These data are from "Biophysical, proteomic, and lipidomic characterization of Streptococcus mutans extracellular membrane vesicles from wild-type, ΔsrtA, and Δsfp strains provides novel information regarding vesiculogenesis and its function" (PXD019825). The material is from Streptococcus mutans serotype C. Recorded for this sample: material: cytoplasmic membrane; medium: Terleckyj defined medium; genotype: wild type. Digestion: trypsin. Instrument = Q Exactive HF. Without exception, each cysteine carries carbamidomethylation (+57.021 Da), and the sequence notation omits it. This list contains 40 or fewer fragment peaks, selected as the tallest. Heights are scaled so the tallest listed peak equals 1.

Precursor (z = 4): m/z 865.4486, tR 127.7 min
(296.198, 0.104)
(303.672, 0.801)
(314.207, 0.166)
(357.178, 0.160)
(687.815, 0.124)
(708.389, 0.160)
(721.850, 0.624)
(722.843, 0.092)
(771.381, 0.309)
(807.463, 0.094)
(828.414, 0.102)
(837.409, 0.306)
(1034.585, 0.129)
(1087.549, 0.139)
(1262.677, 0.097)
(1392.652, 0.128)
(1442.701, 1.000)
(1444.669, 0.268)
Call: NLEGSDYREGLSAVLSILVPEEHLQFEGQTK
Match probability: 60%
Also possible: n/a
Precursor neutral mass: 3457.765 Da
Matched peaks: 296.198 (internal LSI-H2O), 314.207 (internal LSI), 357.178 (b3), 687.815 (b13-H2O 2+), 721.850 (y12 2+), 771.381 (y13 2+), 837.409 (y7), 1087.549 (y9), 1262.677 (y23 2+), 1392.652 (b13), 1442.701 (y12)